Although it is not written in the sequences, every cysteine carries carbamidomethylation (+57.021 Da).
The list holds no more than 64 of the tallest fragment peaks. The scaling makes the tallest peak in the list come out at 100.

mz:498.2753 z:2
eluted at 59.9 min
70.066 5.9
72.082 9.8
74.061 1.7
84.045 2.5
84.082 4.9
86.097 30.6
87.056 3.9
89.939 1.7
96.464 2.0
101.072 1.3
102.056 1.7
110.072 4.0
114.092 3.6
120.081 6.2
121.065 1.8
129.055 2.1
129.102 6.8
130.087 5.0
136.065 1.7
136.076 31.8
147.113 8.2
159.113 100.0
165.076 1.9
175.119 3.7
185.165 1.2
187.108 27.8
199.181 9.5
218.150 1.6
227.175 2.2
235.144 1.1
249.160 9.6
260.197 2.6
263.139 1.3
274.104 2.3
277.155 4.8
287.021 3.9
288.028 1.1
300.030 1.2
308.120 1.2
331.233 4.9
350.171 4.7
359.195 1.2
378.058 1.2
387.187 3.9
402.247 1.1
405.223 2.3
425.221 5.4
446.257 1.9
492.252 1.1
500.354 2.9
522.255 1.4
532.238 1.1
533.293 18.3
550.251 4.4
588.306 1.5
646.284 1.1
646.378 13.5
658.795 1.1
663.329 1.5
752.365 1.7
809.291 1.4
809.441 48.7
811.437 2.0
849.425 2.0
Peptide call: SVYLSDAIK
Estimated confidence: very high
Modifications: none; Mass error: +2.5 ppm; Share of listed intensity explained: 78%; Bond coverage: 7 of 8; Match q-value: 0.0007; Source protein: glucuronosyltransferase (WBGene00104261, A0A2A6CW86); Species: Pristionchus pacificus
Assigned peaks:
mz,ion
147.113,y1
260.197,y2
331.233,y3
446.257,y4
533.293,y5
646.378,y6
809.441,y7
405.223,y7 2+
187.108,b2
350.171,b3
129.102,y1-H2O
130.087,y1-NH3
159.113,a2
235.144,internal VY-CO
249.160,internal YL-CO
263.139,internal VY
274.104,internal SDA
277.155,internal YL
387.187,internal LSDA
72.082,immonium V
84.082,immonium K-NH3
86.097,immonium L/I
136.076,immonium Y

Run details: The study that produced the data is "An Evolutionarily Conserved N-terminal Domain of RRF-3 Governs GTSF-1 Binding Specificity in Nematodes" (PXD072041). The study covers Caenorhabditis briggsae and Pristionchus pacificus. The study tests whether the nematode GTSF-1 binds the RNA-dependent RNA polymerase RRF-3, rather than PIWI, across nematode species, and maps the binding domain. Immunoprecipitation with mass spectrometry of GTSF-1 from gravid adult lysates of C. briggsae and P. pacificus was compared with rabbit IgG control pull-downs or gtsf-1 deletion animals, with 4 biological replicates. Recorded for this sample: material: whole animals (gravid adults); genotype: wild type; treatment: IgG control (rabbit IgG); time: adult; extract: immunoprecipitation. Peptides were produced with trypsin as the protease. Precursors were fragmented using HCD; instrument: Q Exactive Plus.